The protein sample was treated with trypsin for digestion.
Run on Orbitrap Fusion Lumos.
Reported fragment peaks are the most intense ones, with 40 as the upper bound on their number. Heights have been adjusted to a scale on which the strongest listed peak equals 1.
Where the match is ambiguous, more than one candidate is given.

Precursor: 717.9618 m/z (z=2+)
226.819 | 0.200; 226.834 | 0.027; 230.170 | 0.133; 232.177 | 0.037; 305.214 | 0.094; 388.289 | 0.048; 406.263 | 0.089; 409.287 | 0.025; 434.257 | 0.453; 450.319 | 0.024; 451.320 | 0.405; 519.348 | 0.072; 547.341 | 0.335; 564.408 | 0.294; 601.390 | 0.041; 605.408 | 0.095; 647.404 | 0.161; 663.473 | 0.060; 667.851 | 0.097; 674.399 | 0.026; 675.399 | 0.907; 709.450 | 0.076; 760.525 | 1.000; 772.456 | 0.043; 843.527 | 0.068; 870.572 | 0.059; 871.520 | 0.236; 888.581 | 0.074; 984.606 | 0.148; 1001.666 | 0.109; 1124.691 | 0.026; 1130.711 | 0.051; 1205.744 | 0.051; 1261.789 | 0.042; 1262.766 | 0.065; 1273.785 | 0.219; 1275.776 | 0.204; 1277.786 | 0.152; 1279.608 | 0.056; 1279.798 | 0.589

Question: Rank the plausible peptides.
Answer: (tmtpro)-ELQPVLK(tmtpro) 99%

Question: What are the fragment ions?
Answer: intact tag at 305.214 | a1 at 406.263 | b1 at 434.257 | y1 at 451.320 | a2 at 519.348 | b2 at 547.341 | y2 at 564.408 | a3 at 647.404 | y3 at 663.473 | b3 at 675.399 | precursor-NH3^2 at 709.450 | y4 at 760.525 | b4 at 772.456 | a5 at 843.527 | b5 at 871.520 | y5 at 888.581 | b6 at 984.606 | y6 at 1001.666